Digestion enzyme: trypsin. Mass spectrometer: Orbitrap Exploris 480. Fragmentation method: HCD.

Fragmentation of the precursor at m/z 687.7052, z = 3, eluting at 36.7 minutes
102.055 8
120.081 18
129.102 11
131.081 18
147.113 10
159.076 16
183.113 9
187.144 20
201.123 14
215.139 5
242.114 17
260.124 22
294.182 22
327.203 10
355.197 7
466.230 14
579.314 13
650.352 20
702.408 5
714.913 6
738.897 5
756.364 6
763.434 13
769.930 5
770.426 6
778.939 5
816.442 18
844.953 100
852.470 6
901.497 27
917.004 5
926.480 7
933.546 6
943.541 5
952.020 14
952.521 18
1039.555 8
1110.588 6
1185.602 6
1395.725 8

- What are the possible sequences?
  SATIGGVVRDGDGIIALGDFK
ID confidence: 0.99
Also possible: none found

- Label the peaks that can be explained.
  y17++: 844.953
y18++: 901.497
y2+: 294.182
b3+: 260.124
y6+: 650.352
internal-TI-CO: 187.144
imm F: 120.081
y16++: 816.442
a2+: 131.081
y19++ 13C: 952.521
b3-H2O+: 242.114
b2+: 159.076
y4+: 466.230
y19++: 952.020
y7+: 763.434
y5+: 579.314
y1-H2O+: 129.102
internal-IGGV: 327.203
y1+: 147.113
b4-H2O+: 355.197
y9+: 933.546
internal-TI: 215.139

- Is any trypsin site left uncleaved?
  1 found, after R9.